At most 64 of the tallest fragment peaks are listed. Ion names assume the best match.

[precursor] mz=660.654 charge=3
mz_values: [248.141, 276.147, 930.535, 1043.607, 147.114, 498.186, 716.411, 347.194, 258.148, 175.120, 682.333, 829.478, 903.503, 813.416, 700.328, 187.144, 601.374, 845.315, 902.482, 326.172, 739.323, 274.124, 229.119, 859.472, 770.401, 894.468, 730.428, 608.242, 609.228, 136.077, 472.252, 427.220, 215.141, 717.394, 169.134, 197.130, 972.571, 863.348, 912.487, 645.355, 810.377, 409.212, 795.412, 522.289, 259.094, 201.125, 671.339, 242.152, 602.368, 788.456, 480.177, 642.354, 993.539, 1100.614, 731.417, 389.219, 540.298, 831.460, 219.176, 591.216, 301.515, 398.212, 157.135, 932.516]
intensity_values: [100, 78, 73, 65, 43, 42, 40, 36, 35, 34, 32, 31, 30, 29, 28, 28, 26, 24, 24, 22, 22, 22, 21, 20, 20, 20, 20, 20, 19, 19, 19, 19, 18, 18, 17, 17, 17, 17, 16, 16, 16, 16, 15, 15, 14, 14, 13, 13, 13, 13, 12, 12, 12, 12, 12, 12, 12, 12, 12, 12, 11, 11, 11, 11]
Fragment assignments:
147.114  y1 +K
347.194  y3 +AE
498.186  y4 +C[+47.9847]
739.323  y6 +IQ
810.377  y7 +A
274.124  b2 +IC[+57.0215]
700.328  b6
813.416  b7 +L
912.487  b8 +V
258.148  y2-H2O
480.177  y4-H2O
608.242  y5-H2O
609.228  y5-NH3
682.333  b6-H2O
795.412  b7-H2O
894.468  b8-H2O
326.172  int. PVE
427.220  int. PVET
Call: IC[+57.0215]PVETLVEEAIQC[+47.9847]AEK
Probability: 85%
Next best: another sequence or form (15%)
Elemental formula: C82H138N20O32S2 | Monoisotopic mass: 1978.9227 Da | Intensity explained: 30% | Bond coverage: 9 of 16 | Protein's organism: Homo sapiens | Precursor neutral mass: 1978.940 Da

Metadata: Derived from Homo sapiens. Cleavage enzyme: trypsin. The mass spectrometer used was Q Exactive HF, with HCD as the fragmentation method.